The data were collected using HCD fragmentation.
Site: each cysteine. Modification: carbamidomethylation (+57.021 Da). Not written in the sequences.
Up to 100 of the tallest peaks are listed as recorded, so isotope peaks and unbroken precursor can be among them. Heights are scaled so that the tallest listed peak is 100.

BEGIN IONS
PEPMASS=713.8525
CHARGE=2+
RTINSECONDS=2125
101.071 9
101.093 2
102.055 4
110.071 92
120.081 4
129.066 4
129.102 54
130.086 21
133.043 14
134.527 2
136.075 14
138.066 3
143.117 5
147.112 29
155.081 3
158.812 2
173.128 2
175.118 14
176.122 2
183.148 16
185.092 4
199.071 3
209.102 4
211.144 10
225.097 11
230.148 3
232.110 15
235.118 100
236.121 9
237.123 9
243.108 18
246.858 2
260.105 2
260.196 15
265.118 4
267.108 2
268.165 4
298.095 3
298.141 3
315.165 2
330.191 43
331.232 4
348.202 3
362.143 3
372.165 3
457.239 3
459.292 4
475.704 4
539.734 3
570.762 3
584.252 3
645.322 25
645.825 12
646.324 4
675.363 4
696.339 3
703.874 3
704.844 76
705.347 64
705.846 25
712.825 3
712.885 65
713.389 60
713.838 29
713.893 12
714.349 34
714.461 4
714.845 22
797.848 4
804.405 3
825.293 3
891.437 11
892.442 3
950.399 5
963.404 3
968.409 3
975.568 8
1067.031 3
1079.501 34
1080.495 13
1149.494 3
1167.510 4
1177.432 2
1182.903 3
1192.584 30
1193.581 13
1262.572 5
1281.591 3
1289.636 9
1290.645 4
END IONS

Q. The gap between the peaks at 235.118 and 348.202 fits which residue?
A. The gap equals 113.084 and corresponds to leucine or isoleucine (L/I), which has a residue mass of 113.084.

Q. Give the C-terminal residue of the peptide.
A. K, lysine.

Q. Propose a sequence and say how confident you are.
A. HPLGMSESEQALK (very strong, 99%)

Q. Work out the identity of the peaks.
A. 101.071 (immonium Q); 102.055 (immonium E); 110.071 (immonium H); 129.102 (y1-H2O); 130.086 (y1-NH3); 147.112 (y1); 183.148 (int PL-CO); 211.144 (int PL); 235.118 (b2); 236.121 (b2 iso1); 260.196 (y2); 268.165 (int PLG); 330.191 (b3-H2O); 331.232 (y3); 348.202 (b3); 459.292 (y4); 475.704 (b9-H2O 2+); 539.734 (b10-H2O 2+); 584.252 (b11 2+); 645.322 (y12 2+); 645.825 (y12 2+ iso1); 646.324 (y12 2+ iso2); 675.363 (y6); 704.844 (precursor-H2O 2+); 705.347 (precursor-H2O 2+ iso1); 705.846 (precursor-H2O 2+ iso2); 804.405 (y7); 891.437 (y8); 892.442 (y8 iso1); 950.399 (b9-H2O); 968.409 (b9); 1079.501 (y10); 1080.495 (y10 iso1); 1149.494 (b11-H2O); 1167.510 (b11); 1192.584 (y11); 1193.581 (y11 iso1); 1262.572 (b12-H2O); 1289.636 (y12); 1290.645 (y12 iso1)

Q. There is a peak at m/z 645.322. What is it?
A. The annotation at m/z 645.322 is y12 2+, which stands for the last 12 residues (PLGMSESEQALK), charge 2+.

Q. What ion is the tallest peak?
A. m/z 235.118: b2, the first 2 residues (HP), charge 1+.

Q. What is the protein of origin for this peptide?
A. Methionine aminopeptidase 1 (METAP1, P53582), residues 111 to 123.

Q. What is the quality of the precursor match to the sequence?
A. Theoretical m/z 713.8534; mass error -1.2 ppm.